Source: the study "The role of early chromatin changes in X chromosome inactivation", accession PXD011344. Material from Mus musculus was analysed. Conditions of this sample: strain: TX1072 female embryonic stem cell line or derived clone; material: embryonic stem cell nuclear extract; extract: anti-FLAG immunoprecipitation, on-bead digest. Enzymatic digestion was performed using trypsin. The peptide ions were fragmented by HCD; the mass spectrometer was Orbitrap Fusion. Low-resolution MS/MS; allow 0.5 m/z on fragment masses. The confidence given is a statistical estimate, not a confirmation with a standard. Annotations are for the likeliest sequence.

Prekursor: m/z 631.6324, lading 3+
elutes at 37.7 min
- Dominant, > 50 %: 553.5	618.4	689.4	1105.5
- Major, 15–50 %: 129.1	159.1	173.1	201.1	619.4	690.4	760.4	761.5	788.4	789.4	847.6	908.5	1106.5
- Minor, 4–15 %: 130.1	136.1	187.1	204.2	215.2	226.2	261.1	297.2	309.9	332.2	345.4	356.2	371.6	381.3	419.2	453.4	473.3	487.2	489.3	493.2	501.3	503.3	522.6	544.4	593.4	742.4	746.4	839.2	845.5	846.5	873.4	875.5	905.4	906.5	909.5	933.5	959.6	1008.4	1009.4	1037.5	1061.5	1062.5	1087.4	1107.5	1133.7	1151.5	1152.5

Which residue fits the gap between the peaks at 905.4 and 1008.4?
The residue matching the gap of 103.0 is cysteine (C), residue mass 103.0.

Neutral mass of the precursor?
1891.875 Da, calculated as (m/z − 1.00728) × 3.

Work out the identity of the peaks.
mz,ion
204.2,y2 +GK
261.1,y3 +G
332.2,y4 +A
419.2,y5 +S
742.4,y7 +HW
905.4,y8 +Y
453.4,y8^2
1008.4,y9 +C
1105.5,y10 +P
553.5,y10^2
356.2,b4
503.3,b5 +F
618.4,b6 +D
309.9,b6^2
689.4,b7 +A
345.4,b7^2
788.4,b8 +V
1151.5,b11 +PCY
845.5,b16^2
187.1,y2-NH3
544.4,y10-H2O^2
129.1,a1 or y1-H2O
760.4,a8 or y14-H2O^2
136.1,imm(Y)
159.1,imm(W)
619.4,b6+i
690.4,b7+i
789.4,b8+i
906.5,y8+i
1009.4,y9+i
1106.5,y10+i
1152.5,b11+i

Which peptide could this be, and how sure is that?
RAGAFDAVPCYHWSAGGK (high, 99%)

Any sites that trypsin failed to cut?
No cut occurred after R1, so the count is 1.

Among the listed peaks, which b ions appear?
b4, b5, b6, b7, b8, b11 and b16.

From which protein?
Monofunctional C1-tetrahydrofolate synthase, mitochondrial (Mthfd1l, Q3V3R1), residues 818 to 835.

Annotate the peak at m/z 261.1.
Assignment for m/z 261.1: y3, i.e. the last 3 residues (GGK), charge 1+.